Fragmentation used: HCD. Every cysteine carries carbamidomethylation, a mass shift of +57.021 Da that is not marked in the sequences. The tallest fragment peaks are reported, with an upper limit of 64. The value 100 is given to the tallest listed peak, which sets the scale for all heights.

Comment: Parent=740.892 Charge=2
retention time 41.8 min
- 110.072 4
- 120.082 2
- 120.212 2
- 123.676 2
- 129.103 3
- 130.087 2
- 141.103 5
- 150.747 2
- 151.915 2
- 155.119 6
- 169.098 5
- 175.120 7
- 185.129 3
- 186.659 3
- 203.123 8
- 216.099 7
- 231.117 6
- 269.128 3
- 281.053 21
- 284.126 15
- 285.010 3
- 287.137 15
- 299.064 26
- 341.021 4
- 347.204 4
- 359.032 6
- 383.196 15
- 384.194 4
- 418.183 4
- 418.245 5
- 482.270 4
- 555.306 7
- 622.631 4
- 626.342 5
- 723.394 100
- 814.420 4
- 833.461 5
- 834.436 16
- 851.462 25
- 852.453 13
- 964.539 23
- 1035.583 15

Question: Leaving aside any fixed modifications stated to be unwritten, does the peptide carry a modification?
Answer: Nope.

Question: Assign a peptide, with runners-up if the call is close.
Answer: {"VMSQAIQPAHATAR": "firm, 99%"}

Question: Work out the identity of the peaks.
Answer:
* 175.12 = y1
* 347.20 = y3
* 418.25 = y4
* 555.31 = y5
* 626.34 = y6
* 723.39 = y7
* 851.46 = y8
* 964.54 = y9
* 1035.58 = y10
* 231.12 = b2
* 834.44 = y8-17
* 203.12 = a2
* 141.10 = internal PA-28
* 169.10 = internal PA
* 185.13 = internal AI
* 216.10 = internal SQ
* 269.13 = internal SQA-18
* 287.14 = internal SQA
* 110.07 = H immonium